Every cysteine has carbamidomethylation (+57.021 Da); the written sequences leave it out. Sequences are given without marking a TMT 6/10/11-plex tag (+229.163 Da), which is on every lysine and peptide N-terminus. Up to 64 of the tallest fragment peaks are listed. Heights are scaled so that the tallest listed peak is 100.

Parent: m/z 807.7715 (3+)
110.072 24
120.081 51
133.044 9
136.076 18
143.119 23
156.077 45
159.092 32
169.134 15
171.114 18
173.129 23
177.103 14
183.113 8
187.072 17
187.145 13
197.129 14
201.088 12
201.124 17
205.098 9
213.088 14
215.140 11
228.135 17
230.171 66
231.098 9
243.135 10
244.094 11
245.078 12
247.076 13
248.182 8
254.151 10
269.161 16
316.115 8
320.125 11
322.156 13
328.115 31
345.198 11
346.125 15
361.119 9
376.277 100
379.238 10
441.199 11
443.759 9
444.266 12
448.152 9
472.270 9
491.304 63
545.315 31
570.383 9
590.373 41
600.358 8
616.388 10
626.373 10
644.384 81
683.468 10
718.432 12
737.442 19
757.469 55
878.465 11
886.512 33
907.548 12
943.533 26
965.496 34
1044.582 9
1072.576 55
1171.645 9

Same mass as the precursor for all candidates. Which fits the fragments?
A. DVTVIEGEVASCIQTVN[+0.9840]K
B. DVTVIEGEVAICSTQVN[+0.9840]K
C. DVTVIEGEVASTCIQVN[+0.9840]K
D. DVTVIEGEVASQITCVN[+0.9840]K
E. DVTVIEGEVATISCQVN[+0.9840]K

Selected: E, DVTVIEGEVATISCQVN[+0.9840]K.

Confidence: 99%
Peak labels: 133.044: immonium C(cam), 143.119: int VA-CO, 171.114: int VA, 173.129: int VT-CO, 183.113: int VT-H2O, 187.072: int EG, 187.145: int TI-CO, 197.129: int TI-H2O, 201.124: int VT, 215.140: int TI, 228.135: int QV, 230.171: cleaved tag, 243.135: int IE, 316.115: int EGE, 345.198: b1, 376.277: y1, 444.266: b2, 491.304: y2, 545.315: b3, 590.373: y3, 616.388: a4, 626.373: b4-H2O, 644.384: b4, 718.432: y4, 757.469: b5, 878.465: y5, 886.512: b6, 943.533: b7, 965.496: y6, 1044.582: a8, 1072.576: b8, 1171.645: b9